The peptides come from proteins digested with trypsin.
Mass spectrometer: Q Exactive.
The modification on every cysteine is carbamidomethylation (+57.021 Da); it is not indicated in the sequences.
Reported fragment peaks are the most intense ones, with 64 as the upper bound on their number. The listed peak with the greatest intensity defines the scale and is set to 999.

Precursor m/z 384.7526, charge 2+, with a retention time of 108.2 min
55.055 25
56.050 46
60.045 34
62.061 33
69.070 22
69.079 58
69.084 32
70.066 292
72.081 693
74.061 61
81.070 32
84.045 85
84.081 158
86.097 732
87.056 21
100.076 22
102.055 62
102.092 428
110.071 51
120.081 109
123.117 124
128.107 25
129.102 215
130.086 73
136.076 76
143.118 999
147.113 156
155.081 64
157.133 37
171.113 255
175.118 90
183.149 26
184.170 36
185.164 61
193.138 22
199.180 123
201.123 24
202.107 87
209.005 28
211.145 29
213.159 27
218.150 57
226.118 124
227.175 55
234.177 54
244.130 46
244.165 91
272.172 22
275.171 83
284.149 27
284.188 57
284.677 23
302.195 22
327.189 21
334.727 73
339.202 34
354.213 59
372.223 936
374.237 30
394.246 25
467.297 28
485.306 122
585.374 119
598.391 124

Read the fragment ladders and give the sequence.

The uncharged mass of the precursor at m/z 384.7526 (2+) is 767.491 Da.

y series, C-terminal residue first, counted from water plus a proton (19.018):
y1 147.113: +128.095 = K
y2 218.150: +71.037 = A
y3 275.171: +57.021 = G
y4 372.223: +97.052 = P
y5 485.306: +113.083 = L/I
y6 598.391: +113.085 = L/I
Final y -> MH+: 170.11 = a gap consistent with A + V, or G + L/I

What the steps support is [170.11]LLPGAK; they leave the rest open. L = Leu or Ile.

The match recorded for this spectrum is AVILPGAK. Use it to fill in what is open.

AV weighs 170.106, for the gap of 170.11.
Calculated mass 767.491 Da; observed 767.491 Da.

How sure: secure, 99%
Matched peaks: a2 (143.118), y4 (372.223), L/I immonium (86.097), V immonium (72.081), P immonium (70.066), b2 (171.113), y1-H2O (129.102), K-NH3 immonium (84.081), y1 (147.113), internal PGA (226.118), y6 (598.391), internal IL-CO (199.180), y5 (485.306), y3 (275.171), y1-NH3 (130.086), internal PG (155.081), internal VI-CO (185.164), y4-H2O (354.213), y2 (218.150), internal IL (227.175), internal LPGA (339.202), internal LP (211.145), internal VI (213.159), internal LP-CO (183.149), y2-NH3 (201.123)